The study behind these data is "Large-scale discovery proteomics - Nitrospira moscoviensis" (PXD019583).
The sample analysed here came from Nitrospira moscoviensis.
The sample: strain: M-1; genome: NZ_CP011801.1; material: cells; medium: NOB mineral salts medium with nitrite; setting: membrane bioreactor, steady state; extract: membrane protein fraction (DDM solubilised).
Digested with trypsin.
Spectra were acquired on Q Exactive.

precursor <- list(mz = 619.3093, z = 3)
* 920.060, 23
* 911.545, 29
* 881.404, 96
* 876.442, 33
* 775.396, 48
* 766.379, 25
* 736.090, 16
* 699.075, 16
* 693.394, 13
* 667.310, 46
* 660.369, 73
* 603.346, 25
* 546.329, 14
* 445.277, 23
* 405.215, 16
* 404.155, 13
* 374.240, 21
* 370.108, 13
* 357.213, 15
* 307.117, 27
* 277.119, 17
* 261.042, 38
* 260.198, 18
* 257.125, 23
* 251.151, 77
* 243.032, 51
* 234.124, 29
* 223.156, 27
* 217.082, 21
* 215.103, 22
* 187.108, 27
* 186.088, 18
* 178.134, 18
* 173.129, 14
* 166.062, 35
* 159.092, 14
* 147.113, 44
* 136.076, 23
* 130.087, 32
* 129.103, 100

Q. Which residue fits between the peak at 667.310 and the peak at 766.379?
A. Difference 99.069, in line with valine (V) (residue mass 99.068).

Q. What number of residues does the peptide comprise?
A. 17 residues in total.

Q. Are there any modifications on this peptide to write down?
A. No modifications to list.

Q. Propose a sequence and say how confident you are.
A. KFEFDVDVTDGGTANLK - very high, 99%

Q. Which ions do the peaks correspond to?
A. 147.113: y1, 260.198: y2, 374.240: y3, 445.277: y4, 546.329: y5, 603.346: y6, 660.369: y7, 775.396: y8, 876.442: y9, 405.215: b3, 667.310: b5, 766.379: b6, 881.404: b7, 129.103: y1-H2O, 130.087: y1-NH3, 357.213: y3-NH3, 186.088: int AN, 187.108: int DV-CO, 215.103: int DV, 217.082: int TD, 277.119: int FE

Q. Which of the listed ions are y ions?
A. y1, y2, y3, y4, y5, y6, y7, y8 and y9.